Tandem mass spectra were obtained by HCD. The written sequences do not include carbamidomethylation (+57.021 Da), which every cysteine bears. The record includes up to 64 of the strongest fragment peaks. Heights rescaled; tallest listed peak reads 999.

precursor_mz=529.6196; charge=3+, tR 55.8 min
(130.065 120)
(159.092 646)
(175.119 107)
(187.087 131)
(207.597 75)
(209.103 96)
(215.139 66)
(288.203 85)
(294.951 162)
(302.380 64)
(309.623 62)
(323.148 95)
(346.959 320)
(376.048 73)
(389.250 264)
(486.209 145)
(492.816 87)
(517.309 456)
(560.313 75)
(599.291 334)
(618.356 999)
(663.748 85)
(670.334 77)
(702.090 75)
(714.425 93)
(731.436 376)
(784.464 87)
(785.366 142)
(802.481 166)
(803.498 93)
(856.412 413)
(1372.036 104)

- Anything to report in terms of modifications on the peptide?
  Nope.

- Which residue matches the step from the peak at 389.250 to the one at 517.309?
  It works out to 128.059, which fits glutamine (Q) (residue mass 128.059).

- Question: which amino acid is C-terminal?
  It is arginine (R).

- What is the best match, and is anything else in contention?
  AHNYIWALTQTLR (99%)

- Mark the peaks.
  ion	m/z
imm(W)	159.09
y1	175.12
b2	209.10
int. LT	215.14
y2	288.20
b3	323.15
y3	389.25
b4	486.21
y4	517.31
b5	599.29
y5	618.36
y6	731.44
y7-18	784.46
b6	785.37
y7	802.48
b7	856.41

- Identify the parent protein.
  Neurogenin-3 (NEUROG3, Q9Y4Z2), residues 128 to 140.

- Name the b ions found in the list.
  b2, b3, b4, b5, b6 and b7.